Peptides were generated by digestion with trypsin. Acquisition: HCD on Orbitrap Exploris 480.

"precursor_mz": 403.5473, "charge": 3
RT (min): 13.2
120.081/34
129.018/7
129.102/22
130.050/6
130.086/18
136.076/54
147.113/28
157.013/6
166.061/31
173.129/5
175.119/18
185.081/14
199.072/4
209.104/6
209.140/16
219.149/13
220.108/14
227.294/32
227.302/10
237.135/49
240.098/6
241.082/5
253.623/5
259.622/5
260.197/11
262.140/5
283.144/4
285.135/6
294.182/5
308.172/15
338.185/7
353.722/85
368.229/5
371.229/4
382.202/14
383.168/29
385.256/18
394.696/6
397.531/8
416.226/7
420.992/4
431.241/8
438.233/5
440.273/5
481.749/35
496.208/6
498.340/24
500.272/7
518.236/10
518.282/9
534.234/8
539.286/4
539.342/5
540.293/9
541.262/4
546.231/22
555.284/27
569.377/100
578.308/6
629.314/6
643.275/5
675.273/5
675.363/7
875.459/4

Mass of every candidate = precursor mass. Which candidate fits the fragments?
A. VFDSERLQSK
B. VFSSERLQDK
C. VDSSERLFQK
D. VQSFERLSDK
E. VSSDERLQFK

B, which is VFSSERLQDK.

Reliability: very strong
Fragment ions: [(120.081, "imm(F)"), (129.102, "y1-H2O"), (130.086, "y1-NH3"), (147.113, "y1"), (219.149, "a2"), (262.140, "y2"), (438.233, "y7++"), (481.749, "y8++"), (555.284, "y9++"), (875.459, "y7")]
Likely interfering peptide: VHAIPLR, 2+, precursor 403.26. Ions: y1 175.119, b2 237.135, b3 308.172, y3 385.256, y4 498.340, y5 569.377